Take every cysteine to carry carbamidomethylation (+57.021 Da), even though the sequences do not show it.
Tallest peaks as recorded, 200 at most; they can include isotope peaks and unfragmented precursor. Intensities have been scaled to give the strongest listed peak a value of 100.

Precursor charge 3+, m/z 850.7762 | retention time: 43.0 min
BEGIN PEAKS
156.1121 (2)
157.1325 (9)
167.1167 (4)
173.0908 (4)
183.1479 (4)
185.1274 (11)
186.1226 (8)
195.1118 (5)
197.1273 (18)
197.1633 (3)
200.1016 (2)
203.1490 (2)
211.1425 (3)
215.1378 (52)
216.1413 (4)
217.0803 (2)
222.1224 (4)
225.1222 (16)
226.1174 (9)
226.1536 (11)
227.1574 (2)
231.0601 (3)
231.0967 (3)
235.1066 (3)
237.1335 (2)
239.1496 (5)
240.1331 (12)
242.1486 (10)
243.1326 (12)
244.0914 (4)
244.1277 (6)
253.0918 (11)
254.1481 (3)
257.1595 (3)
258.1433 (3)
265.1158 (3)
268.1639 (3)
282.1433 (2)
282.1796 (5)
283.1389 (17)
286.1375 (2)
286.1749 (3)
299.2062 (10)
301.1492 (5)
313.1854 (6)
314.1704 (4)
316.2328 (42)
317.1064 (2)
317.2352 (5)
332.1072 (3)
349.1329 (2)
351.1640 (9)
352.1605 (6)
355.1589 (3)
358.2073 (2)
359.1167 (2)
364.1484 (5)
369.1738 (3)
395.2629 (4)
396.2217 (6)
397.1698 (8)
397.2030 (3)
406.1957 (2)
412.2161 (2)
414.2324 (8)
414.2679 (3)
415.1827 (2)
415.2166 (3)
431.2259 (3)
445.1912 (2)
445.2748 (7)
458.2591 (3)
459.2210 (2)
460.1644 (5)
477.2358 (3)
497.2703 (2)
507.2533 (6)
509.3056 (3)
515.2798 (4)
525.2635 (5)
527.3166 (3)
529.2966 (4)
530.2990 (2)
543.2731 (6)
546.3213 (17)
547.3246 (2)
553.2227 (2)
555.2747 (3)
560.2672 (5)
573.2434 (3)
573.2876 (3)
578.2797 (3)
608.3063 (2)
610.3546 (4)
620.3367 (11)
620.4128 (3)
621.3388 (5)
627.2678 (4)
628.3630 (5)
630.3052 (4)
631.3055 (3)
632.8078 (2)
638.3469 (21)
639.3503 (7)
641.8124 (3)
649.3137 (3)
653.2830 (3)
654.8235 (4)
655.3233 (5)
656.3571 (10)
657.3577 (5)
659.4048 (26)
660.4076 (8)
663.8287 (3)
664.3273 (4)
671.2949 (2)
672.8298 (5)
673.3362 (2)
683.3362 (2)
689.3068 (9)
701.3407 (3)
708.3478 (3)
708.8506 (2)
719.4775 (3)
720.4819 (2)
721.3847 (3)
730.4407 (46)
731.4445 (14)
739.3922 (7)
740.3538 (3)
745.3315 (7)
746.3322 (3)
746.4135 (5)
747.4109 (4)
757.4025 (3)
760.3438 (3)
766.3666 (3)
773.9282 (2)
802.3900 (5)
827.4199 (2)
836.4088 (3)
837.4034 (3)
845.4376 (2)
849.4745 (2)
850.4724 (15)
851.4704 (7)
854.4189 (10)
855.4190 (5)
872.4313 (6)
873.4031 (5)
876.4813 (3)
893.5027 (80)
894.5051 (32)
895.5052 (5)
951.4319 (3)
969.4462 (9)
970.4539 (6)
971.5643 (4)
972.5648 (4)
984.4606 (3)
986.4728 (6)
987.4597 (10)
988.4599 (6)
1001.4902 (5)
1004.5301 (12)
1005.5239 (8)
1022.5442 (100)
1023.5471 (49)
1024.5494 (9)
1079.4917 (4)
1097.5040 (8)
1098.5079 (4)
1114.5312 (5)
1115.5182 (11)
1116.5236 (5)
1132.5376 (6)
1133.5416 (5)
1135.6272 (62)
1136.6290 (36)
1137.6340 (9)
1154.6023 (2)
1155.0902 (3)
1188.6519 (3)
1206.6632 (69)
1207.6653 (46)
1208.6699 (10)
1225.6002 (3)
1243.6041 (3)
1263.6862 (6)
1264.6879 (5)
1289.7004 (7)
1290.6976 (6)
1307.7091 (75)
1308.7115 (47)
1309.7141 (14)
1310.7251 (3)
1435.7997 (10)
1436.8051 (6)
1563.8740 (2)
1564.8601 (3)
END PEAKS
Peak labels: 157.1325 int(AI-CO) | 173.0908 int(TA) | 185.1274 int(AI) | 186.1226 y_1-NH3 | 203.1490 y_1 | 215.1378 a_2 | 216.1413 a_2 M+1 | 217.0803 int(TD) | 225.1222 b_2-H2O | 231.0601 int(DD) | 231.0967 int(TE) | 235.1066 int(YA) | 243.1326 b_2 | 244.0914 int(DQ) | 244.1277 int(DK) | 257.1595 int(QK) | 268.1639 int(TAI-H2O) | 282.1433 b_3-H2O | 286.1375 int(LGD) | 286.1749 int(TAI) | 299.2062 y_2-NH3 | 301.1492 int(GDK) | 314.1704 int(AIE) | 316.2328 y_2 | 317.2352 y_2 M+1 | 332.1072 int(TDD) | 358.2073 int(QKT) | 359.1167 int(DDQ) | 364.1484 int(EYA) | 397.1698 b_4-H2O | 406.1957 int(IEY) | 414.2324 int(LGDK) | 414.2679 int(KTAI) | 415.1827 b_4 | 415.2166 int(TAIE) | 445.1912 int(LTDD) | 445.2748 y_3 | 458.2591 int(DKLT) | 460.1644 int(TDDQ) | 515.2798 a_5 | 525.2635 b_5-H2O | 529.2966 y_4-NH3 | 530.2990 y_4-NH3 M+1 | 543.2731 b_5 | 546.3213 y_4 | 547.3246 y_4 M+1 | 628.3630 a_6 | 638.3469 b_6-H2O | 639.3503 b_6-H2O M+1 | 656.3571 b_6 | 657.3577 b_6 M+1 | 659.4048 y_5 | 660.4076 y_5 M+1 | 663.8287 b_12-H2O++ | 664.3273 b_12-H2O++ M+1 | 672.8298 b_12++ | 673.3362 b_12++ M+1 | 708.3478 b_13++ | 708.8506 b_13++ M+1 | 730.4407 y_6 | 731.4445 y_6 M+1 | 739.3922 b_7-H2O | 757.4025 b_7 | 773.9282 y_13-NH3++ | 854.4189 b_8-H2O | 855.4190 b_8-H2O M+1 | 872.4313 b_8 | 876.4813 y_7-NH3 | 893.5027 y_7 | 894.5051 y_7 M+1 | 895.5052 y_7 M+2 | 969.4462 b_9-H2O | 970.4539 b_9-H2O M+1 | 987.4597 b_9 | 988.4599 b_9 M+1 | 1004.5301 y_17++ | 1022.5442 y_8 | 1023.5471 y_8 M+1 | 1024.5494 y_8 M+2 | 1097.5040 b_10-H2O | 1098.5079 b_10-H2O M+1 | 1115.5182 b_10 | 1116.5236 b_10 M+1 | 1135.6272 y_9 | 1136.6290 y_9 M+1 | 1137.6340 y_9 M+2 | 1154.6023 y_20++ | 1188.6519 y_10-H2O | 1206.6632 y_10 | 1207.6653 y_10 M+1 | 1208.6699 y_10 M+2 | 1225.6002 b_11-H2O | 1243.6041 b_11 | 1289.7004 y_11-H2O | 1290.6976 y_11-H2O M+1 | 1307.7091 y_11 | 1308.7115 y_11 M+1 | 1309.7141 y_11 M+2 | 1310.7251 y_11 M+3 | 1435.7997 y_12 | 1436.8051 y_12 M+1 | 1563.8740 y_13
Call: ELGDKLTDDQKTAIEYALTELR(+28.03), probability 0.90
Molecular formula: C111H184N28O40; Precursor mass error: -6.1 ppm; Matched intensity: 74%; Backbone bonds with an ion: 19 of 21; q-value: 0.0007; From protein: Chaperone protein DnaK (dnaK, A5FGL1); Species: Flavobacterium johnsoniae; Order not fixed by the main ion series: E1-L2, G3-D4

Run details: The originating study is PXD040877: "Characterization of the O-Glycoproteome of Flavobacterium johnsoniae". Organism(s): Flavobacterium johnsoniae UW101. Experimental condition: strain: UW101; material: soluble fraction; extract: SDS-PAGE gel bands, trypsin digest. For digestion, trypsin was used. The data come from Orbitrap Fusion Lumos.